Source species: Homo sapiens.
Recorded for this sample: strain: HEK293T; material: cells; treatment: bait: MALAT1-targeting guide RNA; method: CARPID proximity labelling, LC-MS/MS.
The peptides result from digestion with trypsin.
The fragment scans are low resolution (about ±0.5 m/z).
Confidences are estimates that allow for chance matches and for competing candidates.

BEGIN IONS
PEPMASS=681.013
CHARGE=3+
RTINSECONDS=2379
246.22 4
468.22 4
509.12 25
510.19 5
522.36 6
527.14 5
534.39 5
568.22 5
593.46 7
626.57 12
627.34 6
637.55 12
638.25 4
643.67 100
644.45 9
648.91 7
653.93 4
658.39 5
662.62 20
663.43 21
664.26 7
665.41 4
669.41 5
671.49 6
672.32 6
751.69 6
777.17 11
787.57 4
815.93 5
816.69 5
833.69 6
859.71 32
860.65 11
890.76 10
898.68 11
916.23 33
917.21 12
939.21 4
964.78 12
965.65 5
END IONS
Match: IPLSQ[+0.9840]EEITLQ[+0.9840]GHAFEAR - very likely
Mods: deamidation on Q5 and deamidation on Q11
Elemental formula: C90H141N23O31
Theoretical neutral mass: 2040.0164 Da
Share of listed intensity explained: 49%
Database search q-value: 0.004
Protein's organism: Homo sapiens
Neutral mass: 2040.017 Da
Order not shown by the fragments: Q5-E6, E7-Q11, G12-H13, A14-E16, A17-R18
Peak labels: 246.22 -> y2; 593.46 -> y5; 787.57 -> y7; 815.93 -> y14++; 859.71 -> y15++; 916.23 -> y16++; 964.78 -> y17++; 643.67 -> y17+++; 669.41 -> b6; 898.68 -> b16++; 637.55 -> y17-H2O+++